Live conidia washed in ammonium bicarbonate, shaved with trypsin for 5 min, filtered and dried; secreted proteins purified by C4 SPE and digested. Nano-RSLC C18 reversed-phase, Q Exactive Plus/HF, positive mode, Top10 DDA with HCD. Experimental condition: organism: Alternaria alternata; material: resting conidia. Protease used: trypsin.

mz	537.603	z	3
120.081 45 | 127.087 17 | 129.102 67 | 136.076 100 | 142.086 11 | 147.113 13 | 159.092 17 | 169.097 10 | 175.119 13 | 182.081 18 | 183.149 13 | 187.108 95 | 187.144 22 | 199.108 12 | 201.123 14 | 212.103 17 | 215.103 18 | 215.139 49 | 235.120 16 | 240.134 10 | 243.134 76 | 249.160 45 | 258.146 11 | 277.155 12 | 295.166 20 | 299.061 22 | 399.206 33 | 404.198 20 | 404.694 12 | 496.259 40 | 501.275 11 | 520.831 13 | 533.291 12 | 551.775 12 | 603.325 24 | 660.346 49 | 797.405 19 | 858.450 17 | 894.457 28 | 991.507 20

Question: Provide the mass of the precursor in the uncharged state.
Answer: M = (m/z − 1.00728) × 3 = 1609.787 Da.

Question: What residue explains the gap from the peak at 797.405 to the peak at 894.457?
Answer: The gap equals 97.052 and corresponds to proline (P), which has a residue mass of 97.053.

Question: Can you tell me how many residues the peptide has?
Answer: The peptide is 14 residues long.

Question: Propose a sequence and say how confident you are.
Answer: {"DVYIEPPHGPYAPR": "99%"}

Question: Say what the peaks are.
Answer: 136.076 -> Y immonium | 169.097 -> internal AP | 175.119 -> y1 | 187.108 -> a2 | 215.103 -> b2 | 215.139 -> internal IE-CO | 235.120 -> internal PH | 243.134 -> internal IE | 249.160 -> internal YI-CO | 277.155 -> internal YI | 399.206 -> y7^2 | 496.259 -> y9^2 | 551.775 -> y10-H2O^2 | 603.325 -> y5 | 660.346 -> y6 | 797.405 -> y7 | 894.457 -> y8 | 991.507 -> y9

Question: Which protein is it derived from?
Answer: WW domain-containing protein (AA0117_g8282, A0A177D6I5, Alternaria alternata), residues 216 to 229.

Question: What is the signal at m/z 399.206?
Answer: m/z 399.206 is identified as y7^2, representing the last 7 residues (HGPYAPR), charge 2+.

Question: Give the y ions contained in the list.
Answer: y1, y5, y6, y7, y8 and y9.

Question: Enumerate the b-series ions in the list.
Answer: b2.